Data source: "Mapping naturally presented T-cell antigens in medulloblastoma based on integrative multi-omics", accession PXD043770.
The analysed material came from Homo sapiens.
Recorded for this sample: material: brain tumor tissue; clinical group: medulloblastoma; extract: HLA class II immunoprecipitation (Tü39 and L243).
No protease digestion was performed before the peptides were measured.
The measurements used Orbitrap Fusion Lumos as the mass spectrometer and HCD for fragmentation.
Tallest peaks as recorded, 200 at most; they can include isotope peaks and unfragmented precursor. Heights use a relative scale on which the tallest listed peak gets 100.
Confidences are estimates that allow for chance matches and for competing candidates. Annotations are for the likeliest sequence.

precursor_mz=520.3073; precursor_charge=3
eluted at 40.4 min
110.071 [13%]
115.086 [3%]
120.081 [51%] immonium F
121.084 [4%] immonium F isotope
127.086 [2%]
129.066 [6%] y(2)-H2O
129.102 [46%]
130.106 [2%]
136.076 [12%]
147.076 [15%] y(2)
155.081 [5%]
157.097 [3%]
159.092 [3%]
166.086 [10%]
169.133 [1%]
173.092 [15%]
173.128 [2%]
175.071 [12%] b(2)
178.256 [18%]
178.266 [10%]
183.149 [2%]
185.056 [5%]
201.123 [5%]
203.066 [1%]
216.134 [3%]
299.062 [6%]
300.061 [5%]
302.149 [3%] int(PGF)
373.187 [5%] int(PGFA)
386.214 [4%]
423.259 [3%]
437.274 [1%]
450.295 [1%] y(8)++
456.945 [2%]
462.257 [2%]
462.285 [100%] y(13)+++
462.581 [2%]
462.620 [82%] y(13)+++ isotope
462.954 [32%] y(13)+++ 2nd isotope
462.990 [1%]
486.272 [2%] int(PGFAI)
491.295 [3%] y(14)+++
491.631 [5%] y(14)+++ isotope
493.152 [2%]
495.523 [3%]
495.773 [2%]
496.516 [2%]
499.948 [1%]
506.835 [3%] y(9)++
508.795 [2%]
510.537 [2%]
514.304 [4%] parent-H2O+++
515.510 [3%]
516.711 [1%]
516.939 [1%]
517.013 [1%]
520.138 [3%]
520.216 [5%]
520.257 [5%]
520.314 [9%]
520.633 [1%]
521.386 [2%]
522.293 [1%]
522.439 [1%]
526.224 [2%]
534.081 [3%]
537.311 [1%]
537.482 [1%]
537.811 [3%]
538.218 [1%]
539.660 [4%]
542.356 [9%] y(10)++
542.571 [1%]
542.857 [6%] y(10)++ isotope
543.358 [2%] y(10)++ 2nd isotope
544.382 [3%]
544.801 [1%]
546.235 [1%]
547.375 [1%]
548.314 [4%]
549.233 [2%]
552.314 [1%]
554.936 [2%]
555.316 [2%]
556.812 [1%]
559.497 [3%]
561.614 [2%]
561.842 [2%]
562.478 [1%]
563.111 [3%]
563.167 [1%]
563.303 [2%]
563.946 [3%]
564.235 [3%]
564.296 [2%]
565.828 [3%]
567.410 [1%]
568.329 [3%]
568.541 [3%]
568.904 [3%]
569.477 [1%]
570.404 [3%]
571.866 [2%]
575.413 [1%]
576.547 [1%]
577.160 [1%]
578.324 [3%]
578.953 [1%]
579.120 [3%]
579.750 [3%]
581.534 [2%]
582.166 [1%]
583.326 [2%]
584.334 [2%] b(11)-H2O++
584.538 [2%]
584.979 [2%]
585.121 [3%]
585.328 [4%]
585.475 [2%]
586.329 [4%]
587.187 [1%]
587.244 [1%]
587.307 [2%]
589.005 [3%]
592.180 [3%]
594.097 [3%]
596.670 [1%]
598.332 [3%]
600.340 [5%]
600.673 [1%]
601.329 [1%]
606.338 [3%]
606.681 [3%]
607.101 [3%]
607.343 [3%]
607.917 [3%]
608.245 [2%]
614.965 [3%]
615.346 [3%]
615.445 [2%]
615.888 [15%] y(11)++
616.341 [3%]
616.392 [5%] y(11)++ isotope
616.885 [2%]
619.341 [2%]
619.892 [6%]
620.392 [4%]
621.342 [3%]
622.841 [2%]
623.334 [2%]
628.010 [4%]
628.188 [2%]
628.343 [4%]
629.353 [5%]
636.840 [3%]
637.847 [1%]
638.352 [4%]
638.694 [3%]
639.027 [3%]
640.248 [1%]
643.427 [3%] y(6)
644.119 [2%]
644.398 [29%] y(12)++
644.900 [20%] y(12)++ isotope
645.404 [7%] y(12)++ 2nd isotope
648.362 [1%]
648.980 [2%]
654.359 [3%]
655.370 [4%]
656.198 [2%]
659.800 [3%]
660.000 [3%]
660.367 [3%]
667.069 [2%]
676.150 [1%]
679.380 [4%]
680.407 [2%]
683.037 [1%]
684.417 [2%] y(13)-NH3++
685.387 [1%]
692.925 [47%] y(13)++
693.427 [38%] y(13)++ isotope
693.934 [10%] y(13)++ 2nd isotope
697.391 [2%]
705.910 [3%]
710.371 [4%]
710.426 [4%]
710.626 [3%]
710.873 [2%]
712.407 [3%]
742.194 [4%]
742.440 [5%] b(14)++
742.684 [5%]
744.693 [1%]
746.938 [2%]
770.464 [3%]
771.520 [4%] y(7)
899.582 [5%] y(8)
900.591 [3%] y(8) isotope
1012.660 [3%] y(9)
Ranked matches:
  SSPGFAIQKIRVKAG 99%
Mods: none
Molecular formula: C70H119N21O19
Calculated mass: 1557.8991 Da
Intensity explained: 51%
Bonds covered: 11 of 14
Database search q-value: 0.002
From protein: Lipoprotein lipase (LPL, P06858)
Position in protein: 422-436
Species: Homo sapiens
Order not shown by the fragments: I10-K13